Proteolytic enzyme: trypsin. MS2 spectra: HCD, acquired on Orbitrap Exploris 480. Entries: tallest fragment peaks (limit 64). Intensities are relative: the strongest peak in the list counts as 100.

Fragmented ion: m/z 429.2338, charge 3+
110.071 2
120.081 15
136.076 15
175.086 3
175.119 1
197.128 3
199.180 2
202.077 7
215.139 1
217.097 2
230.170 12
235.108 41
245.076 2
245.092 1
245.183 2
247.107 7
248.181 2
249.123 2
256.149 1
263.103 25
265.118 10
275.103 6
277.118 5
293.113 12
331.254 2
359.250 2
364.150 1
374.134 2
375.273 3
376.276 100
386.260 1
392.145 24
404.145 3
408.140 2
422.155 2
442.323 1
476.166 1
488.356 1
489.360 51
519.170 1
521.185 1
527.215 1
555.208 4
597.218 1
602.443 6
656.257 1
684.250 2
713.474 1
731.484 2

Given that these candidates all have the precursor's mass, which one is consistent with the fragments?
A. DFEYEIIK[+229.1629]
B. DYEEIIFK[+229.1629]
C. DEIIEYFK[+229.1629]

DFEYEIIK[+229.1629], listed as A.

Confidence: 99%
Peak annotations: 120.081 is immonium F | 136.076 is immonium Y | 230.170 is intact tag | 235.108 is a(2) | 245.092 is b(2)-H2O | 245.183 is y(2)++ | 249.123 is int(FE-CO) | 263.103 is b(2) | 265.118 is int(EY-CO) | 275.103 is int(EY-H2O) | 277.118 is int(FE) | 293.113 is int(EY) | 359.250 is y(1)-NH3 | 364.150 is a(3) | 374.134 is b(3)-H2O | 376.276 is y(1) | 392.145 is b(3) | 404.145 is int(EYE-H2O) | 422.155 is int(EYE) | 489.360 is y(2) | 527.215 is a(4) | 555.208 is b(4) | 602.443 is y(3) | 656.257 is a(5) | 684.250 is b(5) | 713.474 is y(4)-H2O | 731.484 is y(4)